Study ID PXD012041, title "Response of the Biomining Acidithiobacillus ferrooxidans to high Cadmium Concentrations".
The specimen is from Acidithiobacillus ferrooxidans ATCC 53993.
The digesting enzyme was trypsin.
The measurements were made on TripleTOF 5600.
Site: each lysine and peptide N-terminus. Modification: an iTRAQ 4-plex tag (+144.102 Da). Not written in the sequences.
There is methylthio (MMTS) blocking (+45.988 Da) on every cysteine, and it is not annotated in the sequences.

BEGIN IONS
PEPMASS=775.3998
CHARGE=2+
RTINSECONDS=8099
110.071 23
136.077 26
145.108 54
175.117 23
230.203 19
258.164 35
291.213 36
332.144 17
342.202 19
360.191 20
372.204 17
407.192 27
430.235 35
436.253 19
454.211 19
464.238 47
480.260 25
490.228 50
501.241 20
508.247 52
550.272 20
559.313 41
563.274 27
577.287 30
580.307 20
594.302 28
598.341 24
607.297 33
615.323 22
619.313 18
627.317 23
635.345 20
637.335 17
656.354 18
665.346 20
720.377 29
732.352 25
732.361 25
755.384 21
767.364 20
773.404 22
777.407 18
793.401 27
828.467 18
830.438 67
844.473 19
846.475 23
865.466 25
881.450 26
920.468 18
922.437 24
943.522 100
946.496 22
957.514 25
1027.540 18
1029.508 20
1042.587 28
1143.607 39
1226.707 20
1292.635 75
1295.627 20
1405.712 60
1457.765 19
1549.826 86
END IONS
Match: LCTVLGVDEAALR 99%
Mods: only the fixed ones
Molecular formula: C63[13C]3H116N17[15N]O20S2
Monoisotopic mass: 1548.8126 Da
Explained intensity: 34%
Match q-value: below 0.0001
Protein: RNA polymerase sigma-54 factor (DN052_11375, A0A2W1K2X2)
Location: 236-248
Organism: Acidithiobacillus ferrooxidans
Peak labels: 145.108 intact tag, 175.117 y1, 230.203 a1, 407.192 b2, 490.228 b3-H2O, 508.247 b3, 559.313 y5, 607.297 b4, 720.377 b5, 773.404 y7, 777.407 b6, 830.438 y8, 943.522 y9, 1042.587 y10, 1292.635 y12